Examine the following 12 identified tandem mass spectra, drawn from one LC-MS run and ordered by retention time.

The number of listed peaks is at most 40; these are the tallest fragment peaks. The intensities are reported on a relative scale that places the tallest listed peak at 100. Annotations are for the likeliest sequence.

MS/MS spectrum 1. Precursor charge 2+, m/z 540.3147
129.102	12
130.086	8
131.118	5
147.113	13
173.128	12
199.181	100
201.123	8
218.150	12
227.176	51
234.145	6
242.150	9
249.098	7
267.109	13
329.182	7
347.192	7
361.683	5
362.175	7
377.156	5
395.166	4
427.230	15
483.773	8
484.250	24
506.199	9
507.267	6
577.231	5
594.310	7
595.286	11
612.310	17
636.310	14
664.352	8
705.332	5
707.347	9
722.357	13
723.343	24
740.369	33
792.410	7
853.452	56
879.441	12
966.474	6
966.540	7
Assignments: 147.113 (y_1+ +K) | 218.150 (y_2+ +A) | 347.192 (y_3+ +E) | 484.250 (y_4+ +H) | 612.310 (y_5+ +Q) | 740.369 (y_6+ +Q) | 853.452 (y_7+ +I) | 427.230 (y_7++) | 966.540 (y_8+ +L) | 483.773 (y_8++) | 227.176 (b_2+ +LL) | 129.102 (y_1-H2O+) | 130.086 (y_1-NH3+) | 201.123 (y_2-NH3+) | 329.182 (y_3-H2O+) | 595.286 (y_5-NH3+) | 722.357 (y_6-H2O+) | 723.343 (y_6-NH3+) | 361.683 (y_6-H2O++) | 362.175 (y_6-NH3++) | 199.181 (a_2+) | 242.150 (int IQ) | 249.098 (int HE-H2O) | 267.109 (int HE) | 377.156 (int QHE-H2O) | 395.166 (int QHE) | 507.267 (int IQQH)
Top candidate: LLIQQHEAK 0.99
Monoisotopic mass: 1078.6135 Da | Precursor mass error: +1.3 ppm | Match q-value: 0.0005 | Protein: Kinesin heavy chain (P21613)

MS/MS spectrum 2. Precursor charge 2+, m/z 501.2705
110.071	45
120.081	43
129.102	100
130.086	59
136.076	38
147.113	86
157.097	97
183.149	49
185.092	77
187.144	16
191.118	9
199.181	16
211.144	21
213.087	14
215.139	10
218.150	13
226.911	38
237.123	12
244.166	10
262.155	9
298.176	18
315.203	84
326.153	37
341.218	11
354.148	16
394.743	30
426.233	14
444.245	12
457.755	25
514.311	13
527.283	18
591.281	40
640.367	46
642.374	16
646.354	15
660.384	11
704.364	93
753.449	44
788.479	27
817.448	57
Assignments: 147.113 (y_1+ +K) | 218.150 (y_2+ +A) | 315.203 (y_3+ +P) | 444.245 (y_4+ +E) | 591.281 (y_5+ +M(+15.99)) | 704.364 (y_6+ +I) | 817.448 (y_7+ +I) | 457.755 (y_8++ +P) | 185.092 (b_2+ +SP) | 298.176 (b_3+ +I) | 129.102 (y_1-H2O+) | 130.086 (y_1-NH3+) | 426.233 (y_4-H2O+) | 527.283 (y_5-CH4SO+) | 640.367 (y_6-CH4SO+) | 753.449 (y_7-CH4SO+) | 157.097 (a_2+) | 183.149 (int PI-CO) | 211.144 (int PI)
Top candidate: SPIIM(+15.99)EPAK 0.99
Monoisotopic mass: 1000.5263 Da | Precursor mass error: +0.1 ppm | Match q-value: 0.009 | Protein: Neurofilament protein (NF220, Q25388)

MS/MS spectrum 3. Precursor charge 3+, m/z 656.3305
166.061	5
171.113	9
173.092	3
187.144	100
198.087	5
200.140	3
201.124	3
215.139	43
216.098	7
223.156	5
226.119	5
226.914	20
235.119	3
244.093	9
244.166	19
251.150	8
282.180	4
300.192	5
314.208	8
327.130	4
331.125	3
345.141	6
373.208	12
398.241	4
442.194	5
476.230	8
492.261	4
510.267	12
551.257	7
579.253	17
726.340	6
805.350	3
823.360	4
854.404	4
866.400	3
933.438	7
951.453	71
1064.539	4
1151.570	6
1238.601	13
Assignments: 373.208 (y_3+ +PEK) | 510.267 (y_4+ +H) | 726.340 (y_6+ +TD) | 854.404 (y_7+ +Q) | 951.453 (y_8+ +P) | 476.230 (y_8++) | 1064.539 (y_9+ +I) | 1151.570 (y_10+ +S) | 1238.601 (y_11+ +S) | 215.139 (b_2+ +TI) | 314.208 (b_3+ +V) | 492.261 (y_4-H2O+) | 933.438 (y_8-H2O+) | 187.144 (a_2+) | 171.113 (int VA) | 173.092 (int AT) | 198.087 (int QS-H2O) | 201.124 (int SI) | 216.098 (int QS) | 226.119 (int PQ) | 235.119 (int HP) | 244.093 (int DQ) | 327.130 (int TDQ-H2O) | 331.125 (int DQS) | 345.141 (int TDQ) | 442.194 (int PQTD) | 579.253 (int PQTDH)
Top candidate: TIVATDQSSIPQTDHPEK 0.99
Monoisotopic mass: 1965.9643 Da | Precursor mass error: +2.7 ppm | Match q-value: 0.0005 | Protein: Anion exchange protein (Q8I8G6)

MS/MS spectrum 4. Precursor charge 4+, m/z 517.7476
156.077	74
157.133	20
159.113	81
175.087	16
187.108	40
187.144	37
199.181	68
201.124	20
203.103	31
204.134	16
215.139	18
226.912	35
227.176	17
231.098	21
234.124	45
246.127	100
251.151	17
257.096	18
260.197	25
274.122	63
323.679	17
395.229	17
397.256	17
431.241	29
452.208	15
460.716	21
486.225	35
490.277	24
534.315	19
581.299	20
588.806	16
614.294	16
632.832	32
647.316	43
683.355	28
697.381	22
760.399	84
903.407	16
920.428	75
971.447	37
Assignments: 260.197 (y_2+ +LK) | 397.256 (y_3+ +H) | 534.315 (y_4+ +H) | 697.381 (y_5+ +Y) | 234.124 (a_2+)
Top candidate: NFTEAM(+15.99)KM(+15.99)GTEVYHHLK 0.90
Monoisotopic mass: 2066.9554 Da | Precursor mass error: +2.9 ppm | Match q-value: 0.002 | Protein: Enolase (O02654)

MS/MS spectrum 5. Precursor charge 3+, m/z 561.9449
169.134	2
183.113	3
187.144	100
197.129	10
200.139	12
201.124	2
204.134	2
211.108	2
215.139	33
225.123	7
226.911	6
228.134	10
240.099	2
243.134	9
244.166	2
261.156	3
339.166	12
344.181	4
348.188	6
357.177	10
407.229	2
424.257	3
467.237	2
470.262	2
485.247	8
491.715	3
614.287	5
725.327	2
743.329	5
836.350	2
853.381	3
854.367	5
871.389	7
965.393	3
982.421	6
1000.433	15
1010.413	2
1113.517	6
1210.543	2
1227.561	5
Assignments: 261.156 (y_2+ +NK) | 348.188 (y_3+ +S) | 485.247 (y_4+ +H) | 614.287 (y_5+ +E) | 743.329 (y_6+ +E) | 871.389 (y_7+ +Q) | 1000.433 (y_8+ +E) | 1113.517 (y_9+ +I) | 1227.561 (y_10+ +N) | 215.139 (b_2+ +TI) | 344.181 (b_3+ +E) | 467.237 (y_4-H2O+) | 725.327 (y_6-H2O+) | 853.381 (y_7-H2O+) | 854.367 (y_7-NH3+) | 982.421 (y_8-H2O+) | 491.715 (y_8-H2O++) | 1210.543 (y_10-NH3+) | 197.129 (b_2-H2O+) | 187.144 (a_2+) | 200.139 (int LN-CO) | 225.123 (int IE-H2O) | 228.134 (int LN) | 243.134 (int IE) | 339.166 (int ELN-H2O) | 357.177 (int ELN) | 470.262 (int IELN)
Top candidate: TIELNIEQEEHSNK 0.99
Monoisotopic mass: 1682.8111 Da | Precursor mass error: +1.0 ppm | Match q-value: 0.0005 | Protein: Syntaxin (O46345)

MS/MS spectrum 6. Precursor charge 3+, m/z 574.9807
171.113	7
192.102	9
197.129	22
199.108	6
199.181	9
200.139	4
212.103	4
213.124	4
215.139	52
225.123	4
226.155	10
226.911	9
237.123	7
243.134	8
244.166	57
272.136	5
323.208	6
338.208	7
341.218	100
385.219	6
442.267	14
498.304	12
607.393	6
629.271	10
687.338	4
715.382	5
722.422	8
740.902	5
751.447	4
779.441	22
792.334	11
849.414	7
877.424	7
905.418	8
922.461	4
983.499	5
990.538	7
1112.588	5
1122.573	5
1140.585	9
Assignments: 244.166 (y_2+ +PK) | 341.218 (y_3+ +P) | 171.113 (y_3++) | 442.267 (y_4+ +T) | 715.382 (y_6+ +C(+57.02)L) | 983.499 (y_9+ +GPN) | 740.902 (y_13++) | 243.134 (b_2+ +EI) | 226.155 (y_2-H2O+) | 323.208 (y_3-H2O+) | 213.124 (y_4-NH3++) | 225.123 (b_2-H2O+) | 338.208 (b_3-H2O+) | 607.393 (b_5-H2O+) | 722.422 (b_6-H2O+) | 779.441 (b_7-H2O+) | 990.538 (b_9-H2O+) | 215.139 (a_2+) | 199.108 (int TP) | 212.103 (int PN) | 272.136 (int RD) | 385.219 (int LRD) | 498.304 (int LLRD)
Top candidate: EILLRDGPNC(+57.02)LTPPK 0.90
Monoisotopic mass: 1721.9134 Da | Precursor mass error: +4.0 ppm | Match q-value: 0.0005 | Protein: Sodium/potassium-transporting ATPase subunit alpha (A4LAB2)

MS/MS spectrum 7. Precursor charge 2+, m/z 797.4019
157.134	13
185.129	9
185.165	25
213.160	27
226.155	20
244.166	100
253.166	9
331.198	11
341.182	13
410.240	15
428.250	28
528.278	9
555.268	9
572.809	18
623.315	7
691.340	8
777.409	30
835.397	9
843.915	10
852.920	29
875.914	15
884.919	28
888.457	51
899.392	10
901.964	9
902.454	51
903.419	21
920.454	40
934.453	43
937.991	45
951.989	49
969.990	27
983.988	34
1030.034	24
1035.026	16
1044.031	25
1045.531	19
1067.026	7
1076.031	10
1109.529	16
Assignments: 623.315 (y_6+) | 899.392 (y_8+ +M(+15.99)E) | 1109.529 (y_10+ +PI) | 555.268 (y_10++) | 213.160 (b_2+ +VL) | 835.397 (y_8-CH4SO+) | 1045.531 (y_10-CH4SO+) | 185.165 (a_2+)
Top candidate: VLASNPIM(+15.99)ESFGNAK 0.90
Monoisotopic mass: 1592.7868 Da | Precursor mass error: +1.5 ppm | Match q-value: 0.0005 | Protein: Myosin heavy chain V (MyoV, Q9U487)

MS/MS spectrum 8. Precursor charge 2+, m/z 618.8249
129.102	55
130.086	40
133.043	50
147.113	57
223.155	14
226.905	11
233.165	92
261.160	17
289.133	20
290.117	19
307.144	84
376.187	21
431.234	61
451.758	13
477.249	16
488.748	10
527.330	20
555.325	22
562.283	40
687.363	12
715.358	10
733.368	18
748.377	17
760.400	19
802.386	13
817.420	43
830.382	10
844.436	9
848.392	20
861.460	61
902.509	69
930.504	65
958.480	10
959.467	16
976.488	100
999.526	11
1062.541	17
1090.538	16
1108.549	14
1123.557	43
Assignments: 147.113 (y_1+ +K) | 307.144 (y_2+ +C(+57.02)) | 477.249 (y_4+ +GI) | 748.377 (y_6+ +RD) | 861.460 (y_7+ +I) | 431.234 (y_7++) | 976.488 (y_8+ +D) | 488.748 (y_8++) | 1123.557 (y_9+ +F) | 562.283 (y_9++) | 261.160 (b_2+ +LF) | 376.187 (b_3+ +D) | 760.400 (b_6+ +IRD) | 817.420 (b_7+ +G) | 930.504 (b_8+ +I) | 1090.538 (b_9+ +C(+57.02)) | 129.102 (y_1-H2O+) | 130.086 (y_1-NH3+) | 289.133 (y_2-H2O+) | 290.117 (y_2-NH3+) | 844.436 (y_7-NH3+) | 958.480 (y_8-H2O+) | 959.467 (y_8-NH3+) | 233.165 (a_2+) | 902.509 (a_8+) | 1062.541 (a_9+) | 133.043 (C(cam) immonium)
Top candidate: LFDIRDGIC(+57.02)K 0.99
Monoisotopic mass: 1235.6332 Da | Precursor mass error: +1.6 ppm | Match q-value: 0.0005 | Protein: Guanine nucleotide-binding protein subunit beta (Q6TQF6)

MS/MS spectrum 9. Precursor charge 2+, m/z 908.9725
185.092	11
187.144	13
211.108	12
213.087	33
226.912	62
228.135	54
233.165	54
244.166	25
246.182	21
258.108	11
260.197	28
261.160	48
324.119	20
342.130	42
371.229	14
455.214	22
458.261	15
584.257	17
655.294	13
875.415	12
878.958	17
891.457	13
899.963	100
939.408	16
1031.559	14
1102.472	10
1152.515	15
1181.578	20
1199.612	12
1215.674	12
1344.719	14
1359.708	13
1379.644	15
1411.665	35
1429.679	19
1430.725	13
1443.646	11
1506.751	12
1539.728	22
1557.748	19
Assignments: 260.197 (y_2+ +LK) | 1031.559 (y_8+) | 1215.674 (y_10+ +AL) | 1344.719 (y_11+ +E) | 1199.612 (b_10+) | 1429.679 (b_12+ +TE) | 1557.748 (b_13+ +Q) | 371.229 (y_3-NH3+) | 213.087 (b_2-H2O+) | 342.130 (b_3-H2O+) | 455.214 (b_4-H2O+) | 584.257 (b_5-H2O+) | 655.294 (b_6-H2O+) | 1181.578 (b_10-H2O+) | 1411.665 (b_12-H2O+) | 1539.728 (b_13-H2O+) | 899.963 (prec-H2O++) | 258.108 (int QE)
Top candidate: (+42.01)-TSELEALRQETEQLK 0.90
Monoisotopic mass: 1815.9214 Da | Precursor mass error: +5.0 ppm | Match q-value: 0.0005 | Protein: Guanine nucleotide-binding protein subunit beta (Q6TQF6)

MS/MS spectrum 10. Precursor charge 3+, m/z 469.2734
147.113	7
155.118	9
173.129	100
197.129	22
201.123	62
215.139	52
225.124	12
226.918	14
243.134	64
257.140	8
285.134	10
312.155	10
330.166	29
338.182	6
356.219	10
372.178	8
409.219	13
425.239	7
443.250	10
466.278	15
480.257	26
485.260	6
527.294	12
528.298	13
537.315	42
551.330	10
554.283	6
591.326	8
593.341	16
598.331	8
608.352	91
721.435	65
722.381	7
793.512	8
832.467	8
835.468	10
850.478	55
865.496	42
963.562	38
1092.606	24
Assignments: 147.113 (y_1+ +K) | 466.278 (y_3+ +YR) | 537.315 (y_4+ +A) | 608.352 (y_5+ +A) | 721.435 (y_6+ +I) | 850.478 (y_7+ +E) | 963.562 (y_8+ +L) | 1092.606 (y_9+ +E) | 201.123 (b_2+ +LS) | 443.250 (b_4+ +LE) | 591.326 (y_5-NH3+) | 832.467 (y_7-H2O+) | 425.239 (b_4-H2O+) | 173.129 (a_2+) | 215.139 (int LE-CO) | 225.124 (int LE-H2O) | 243.134 (int LE) | 312.155 (int SLE-H2O) | 330.166 (int SLE) | 356.219 (int LEL) | 372.178 (int ELE) | 485.260 (int LELE)
Top candidate: LSLELEIAAYRK 0.99
Monoisotopic mass: 1404.7977 Da | Precursor mass error: +0.5 ppm | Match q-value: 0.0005

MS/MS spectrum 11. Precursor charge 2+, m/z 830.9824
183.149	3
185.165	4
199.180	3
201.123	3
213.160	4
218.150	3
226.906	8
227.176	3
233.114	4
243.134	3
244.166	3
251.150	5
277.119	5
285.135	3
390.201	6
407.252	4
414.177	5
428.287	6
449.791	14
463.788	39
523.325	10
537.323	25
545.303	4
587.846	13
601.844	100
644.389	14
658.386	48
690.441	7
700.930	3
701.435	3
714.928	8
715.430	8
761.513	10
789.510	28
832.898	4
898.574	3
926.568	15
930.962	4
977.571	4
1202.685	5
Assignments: 233.114 (y_2+ +VD) | 251.150 (b_2+ +LH) | 407.252 (b_3+ +R) | 690.441 (b_6+ +LGL) | 789.510 (b_7+ +V) | 926.568 (b_8+ +H) | 463.788 (b_8++) | 537.323 (b_9++ +F) | 1202.685 (b_10+ +E) | 601.844 (b_10++) | 658.386 (b_11++ +L) | 714.928 (b_12++ +L) | 761.513 (a_7+) | 898.574 (a_8+) | 185.165 (int LV-CO) | 199.180 (int LL-CO) | 213.160 (int LV) | 227.176 (int LL) | 243.134 (int EL) | 277.119 (int FE) | 285.135 (int HF) | 390.201 (int FEL) | 414.177 (int HFE) | 715.430 (b_12++ isotope)
Top candidate: LHRLGLVHFELLVD 0.99
Monoisotopic mass: 1659.9461 Da | Precursor mass error: +2.5 ppm | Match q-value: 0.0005 | Protein: Na+/K+ ATPase beta subunit (A4LAB0)

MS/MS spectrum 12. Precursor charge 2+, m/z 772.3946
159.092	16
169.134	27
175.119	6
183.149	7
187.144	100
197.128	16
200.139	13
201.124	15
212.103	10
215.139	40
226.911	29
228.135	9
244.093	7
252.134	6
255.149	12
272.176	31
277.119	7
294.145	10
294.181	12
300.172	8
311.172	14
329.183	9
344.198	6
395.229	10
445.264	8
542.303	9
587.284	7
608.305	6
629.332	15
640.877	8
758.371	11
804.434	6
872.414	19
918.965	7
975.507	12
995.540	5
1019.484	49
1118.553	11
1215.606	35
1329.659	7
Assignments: 294.181 (y_2+ +FK) | 395.229 (y_3+ +T) | 542.303 (y_4+ +F) | 629.332 (y_5+ +S) | 758.371 (y_6+ +E) | 872.414 (y_7+ +N) | 1019.484 (y_8+ +F) | 1118.553 (y_9+ +V) | 1215.606 (y_10+ +P) | 608.305 (y_10++) | 1329.659 (y_11+ +N) | 215.139 (b_2+ +TL) | 329.183 (b_3+ +N) | 197.128 (b_2-H2O+) | 311.172 (b_3-H2O+) | 187.144 (a_2+) | 200.139 (int LN-CO) | 212.103 (int NP) | 228.135 (int LN) | 244.093 (int NE) | 344.198 (int PVF) | 587.284 (int PVFNE)
Top candidate: TLNPVFNESFTFK 0.99
Monoisotopic mass: 1542.7718 Da | Precursor mass error: +1.8 ppm | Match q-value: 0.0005

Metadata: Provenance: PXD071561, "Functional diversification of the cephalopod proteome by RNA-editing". The sample is from Doryteuthis pealeii. Multi-protease digestion; acetyl-lysine, ADP-ribosylation remnant (snake venom phosphodiesterase) and ubiquitin remnant enrichments with matching abundance runs; LC-MS/MS on an Orbitrap Exploris 480. The peptides come from proteins digested with trypsin. Spectra were acquired by HCD fragmentation; the instrument was Orbitrap Exploris 480.